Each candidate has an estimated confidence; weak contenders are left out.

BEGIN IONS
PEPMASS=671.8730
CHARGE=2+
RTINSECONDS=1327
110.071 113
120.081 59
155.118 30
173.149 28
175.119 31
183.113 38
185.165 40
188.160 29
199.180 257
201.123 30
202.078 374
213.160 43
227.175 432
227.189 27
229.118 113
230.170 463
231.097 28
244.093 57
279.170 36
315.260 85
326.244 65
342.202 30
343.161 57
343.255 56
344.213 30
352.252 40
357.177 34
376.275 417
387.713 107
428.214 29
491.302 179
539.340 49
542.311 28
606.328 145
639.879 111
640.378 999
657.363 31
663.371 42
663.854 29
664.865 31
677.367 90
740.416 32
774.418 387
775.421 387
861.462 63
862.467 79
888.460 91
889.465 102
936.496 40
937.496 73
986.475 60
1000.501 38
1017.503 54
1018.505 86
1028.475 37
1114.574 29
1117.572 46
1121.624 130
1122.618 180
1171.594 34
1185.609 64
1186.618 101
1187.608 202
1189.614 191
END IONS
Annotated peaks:
| m/z | ion |
|---|---|
| 376.275 | y1 |
| 491.302 | y2 |
| 606.328 | y3 |
| 677.367 | y4 |
| 774.418 | y5 |
| 387.713 | y5(2+) |
| 888.460 | y6 |
| 1017.503 | y7 |
| 227.175 | b2 |
| 326.244 | b3 |
| 199.180 | a2 |
| 342.202 | internal LVE |
| 343.161 | internal VEN |
| 230.170 | tag ion |
| 775.421 | y5 iso1 |
| 889.465 | y6 iso1 |
Sequence: ILVENPADDK[TMT6plex] - 99%
Calculated mass: 1341.7343 Da; Precursor error: -2.1 ppm; Cleavages seen: 8 of 9; Observed mass: 1341.731 Da

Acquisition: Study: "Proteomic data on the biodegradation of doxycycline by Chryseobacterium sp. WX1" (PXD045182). Organism(s): Chryseobacterium sp. P567. A doxycycline-degrading bacterium, Chryseobacterium sp. WX1, was studied to understand the molecular basis of doxycycline degradation. Cells were grown in triplicate in degradation medium with or without doxycycline (50 mg/L) for 24 h, and proteomes were compared by TMT-labelled quantitative proteomics, with the pooled TMT sample fractionated into 14 runs. Conditions of this sample: strain: WX1; material: cells; time: 24 h; medium: doxycycline degradation medium. The proteins had been digested by trypsin. Instrument used: Orbitrap Exploris 480. Fragmentation used: HCD.